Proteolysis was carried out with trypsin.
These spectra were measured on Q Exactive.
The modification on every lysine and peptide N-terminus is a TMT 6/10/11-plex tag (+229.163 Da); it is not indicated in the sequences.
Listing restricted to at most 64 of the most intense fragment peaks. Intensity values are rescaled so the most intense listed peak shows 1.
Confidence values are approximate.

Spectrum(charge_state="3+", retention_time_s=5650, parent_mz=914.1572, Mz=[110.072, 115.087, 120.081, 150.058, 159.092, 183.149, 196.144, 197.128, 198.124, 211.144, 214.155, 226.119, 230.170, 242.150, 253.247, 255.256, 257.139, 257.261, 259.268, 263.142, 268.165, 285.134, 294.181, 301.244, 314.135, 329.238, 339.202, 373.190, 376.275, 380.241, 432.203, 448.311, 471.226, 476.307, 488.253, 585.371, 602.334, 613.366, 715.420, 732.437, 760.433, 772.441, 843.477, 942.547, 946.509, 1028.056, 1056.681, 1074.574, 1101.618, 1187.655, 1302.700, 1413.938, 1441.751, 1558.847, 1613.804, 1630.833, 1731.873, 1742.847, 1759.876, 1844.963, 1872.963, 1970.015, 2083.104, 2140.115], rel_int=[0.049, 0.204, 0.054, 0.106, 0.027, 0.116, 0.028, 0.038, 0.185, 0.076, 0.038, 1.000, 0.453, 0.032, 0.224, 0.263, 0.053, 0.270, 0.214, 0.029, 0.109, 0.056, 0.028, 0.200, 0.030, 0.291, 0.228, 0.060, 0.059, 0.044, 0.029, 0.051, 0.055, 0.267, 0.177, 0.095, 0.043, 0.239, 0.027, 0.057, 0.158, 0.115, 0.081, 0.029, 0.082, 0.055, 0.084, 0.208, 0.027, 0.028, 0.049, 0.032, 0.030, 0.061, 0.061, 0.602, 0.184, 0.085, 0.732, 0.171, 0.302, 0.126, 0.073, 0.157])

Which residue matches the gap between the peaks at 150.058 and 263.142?
The residue mass of leucine or isoleucine (L/I) is 113.084, which matches the gap of 113.084.

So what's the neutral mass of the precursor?
By the relation M = (m/z − 1.00728) × 3, M is 2739.450 Da.

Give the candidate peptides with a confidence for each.
VFHFWQIDRGDELPLGIPQLM
Match probability: 0.99

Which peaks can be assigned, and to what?
110.072 -> imm(H), 120.081 -> imm(F), 150.058 -> y1, 159.092 -> imm(W), 183.149 -> internal-LP-CO, 198.124 -> internal-PQ-CO, 211.144 -> internal-LP, 214.155 -> internal-QI-CO, 226.119 -> internal-PQ, 230.170 -> intact tag, 242.150 -> internal-QI, 257.139 -> internal-FH-CO, 263.142 -> y2, 268.165 -> internal-PLG, 285.134 -> internal-FH, 301.244 -> a1, 329.238 -> b1, 339.202 -> internal-IPQ, 373.190 -> y3-H2O, 432.203 -> internal-FHF, 448.311 -> a2, 471.226 -> y4-NH3, 476.307 -> b2, 488.253 -> y4, 585.371 -> a3, 613.366 -> b3, 732.437 -> a4, 760.433 -> b4, 946.509 -> b5, 1074.574 -> b6, 1187.655 -> b7, 1441.751 -> b9-NH3, 1613.804 -> b11-NH3, 1630.833 -> b11, 1731.873 -> a12, 1742.847 -> b12-NH3, 1759.876 -> b12, 1844.963 -> a13, 1872.963 -> b13, 1970.015 -> b14, 2083.104 -> b15, 2140.115 -> b16

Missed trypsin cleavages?
1, located after R9.

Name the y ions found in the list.
y1, y2 and y4.